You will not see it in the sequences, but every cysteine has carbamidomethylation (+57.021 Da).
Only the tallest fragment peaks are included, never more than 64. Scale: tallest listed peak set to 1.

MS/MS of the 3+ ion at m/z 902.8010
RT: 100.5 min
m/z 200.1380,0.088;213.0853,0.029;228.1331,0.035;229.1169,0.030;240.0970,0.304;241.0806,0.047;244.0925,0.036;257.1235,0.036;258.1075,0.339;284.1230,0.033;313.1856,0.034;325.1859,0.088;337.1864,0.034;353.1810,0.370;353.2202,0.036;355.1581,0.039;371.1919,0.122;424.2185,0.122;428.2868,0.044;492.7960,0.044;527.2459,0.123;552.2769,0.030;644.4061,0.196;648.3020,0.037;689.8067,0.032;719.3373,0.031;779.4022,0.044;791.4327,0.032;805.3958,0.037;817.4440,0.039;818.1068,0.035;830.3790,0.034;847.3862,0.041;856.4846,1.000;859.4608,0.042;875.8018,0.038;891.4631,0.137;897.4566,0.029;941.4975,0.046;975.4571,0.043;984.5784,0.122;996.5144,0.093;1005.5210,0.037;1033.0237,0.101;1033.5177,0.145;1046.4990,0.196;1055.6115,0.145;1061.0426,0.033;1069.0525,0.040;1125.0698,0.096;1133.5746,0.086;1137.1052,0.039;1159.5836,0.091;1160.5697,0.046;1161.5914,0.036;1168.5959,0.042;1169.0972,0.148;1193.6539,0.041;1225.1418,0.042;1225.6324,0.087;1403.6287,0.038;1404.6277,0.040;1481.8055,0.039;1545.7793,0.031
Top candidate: EQLAQQQVHVEM[Oxidation]DVAKPDLTAALR
Match confidence: 90%
Modified residues: oxidation on M12
Molecular formula: C115H192N34O39S
Monoisotopic mass: 2705.3807 Da
Precursor mass error: +0.2 ppm
Matched intensity: 64%
From protein: Glial fibrillary acidic protein (Gfap, P03995)
Organism: Mus musculus
Order not fixed by the main ion series: E1-Q2, A4-Q5, Q6-V8, H9-V10, E11-M12, D13-V14, P17-D18, L19-R24
Identified fragments: 200.1380 int. AK, 213.0853 int. PD, 228.1331 int. QV, 229.1169 int. VE, 240.0970 b2-H2O, 241.0806 b2-NH3, 257.1235 int. QQ, 258.1075 b2, 313.1856 int. QLA, 353.1810 b3-H2O, 371.1919 b3, 424.2185 b4-H2O, 492.7960 y9 2+, 552.2769 b5-H2O, 644.4061 y6, 719.3373 b12 2+, 779.4022 y21 3+, 856.4846 y8, 859.4608 y16-CH4SO 2+, 891.4631 y16 2+, 984.5784 y9, 996.5144 y18-NH3 2+, 1055.6115 y10, 1069.0525 y19 2+, 1159.5836 y21-H2O 2+, 1161.5914 b10, 1168.5959 y21 2+, 1225.1418 y22 2+, 1545.7793 y14

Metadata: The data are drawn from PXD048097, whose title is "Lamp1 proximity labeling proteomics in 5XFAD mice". The sample was taken from Mus musculus. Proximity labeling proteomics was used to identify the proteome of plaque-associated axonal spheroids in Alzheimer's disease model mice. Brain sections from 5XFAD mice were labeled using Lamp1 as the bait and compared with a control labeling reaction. Proteins were cut into peptides with trypsin. Setup: Q Exactive, HCD.